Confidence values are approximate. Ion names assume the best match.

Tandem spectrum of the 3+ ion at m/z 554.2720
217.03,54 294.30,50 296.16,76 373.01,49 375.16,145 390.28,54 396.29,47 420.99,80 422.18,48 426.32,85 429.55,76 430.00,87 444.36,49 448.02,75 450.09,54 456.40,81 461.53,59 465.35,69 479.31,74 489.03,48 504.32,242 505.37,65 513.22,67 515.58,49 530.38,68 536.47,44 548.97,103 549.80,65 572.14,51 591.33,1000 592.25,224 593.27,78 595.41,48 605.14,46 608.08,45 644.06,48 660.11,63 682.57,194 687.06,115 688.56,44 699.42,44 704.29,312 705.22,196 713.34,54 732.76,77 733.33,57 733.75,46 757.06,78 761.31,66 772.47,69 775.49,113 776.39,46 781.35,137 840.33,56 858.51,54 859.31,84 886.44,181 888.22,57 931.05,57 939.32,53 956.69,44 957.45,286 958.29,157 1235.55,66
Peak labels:
y3 375.16
y4 504.32
y5 591.33
y6 704.29
y7 775.49
y11 1235.55
y12^2 682.57
y14^2 781.35
b4 426.32
b8 886.44
b9 957.45
b9^2 479.31
b12^2 644.06
y4 isotope 505.37
y5 isotope 592.25
y7 isotope 776.39
b9 isotope 958.29
Peptide call: VPTKEDSEALSEAER
Reliability: 0.99
Not ruled out: none close
Monoisotopic mass: 1659.7952 Da
Precursor mass error: -0.6 ppm
Explained intensity: 53%
Measured neutral mass: 1659.794 Da
Order taken from the database: P2-T3, E5-E8, A13-R15

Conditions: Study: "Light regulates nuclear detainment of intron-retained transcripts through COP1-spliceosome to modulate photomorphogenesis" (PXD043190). The biological material was derived from Arabidopsis thaliana. Sample details: genotype: DCS5 overexpression (YFP tag); treatment: immunoprecipitation bait DCS5 (YFP tag). enzyme=trypsin. The instrument was Orbitrap Fusion, and the fragmentation method was HCD. MS2 resolution: low (0.5 m/z tolerance).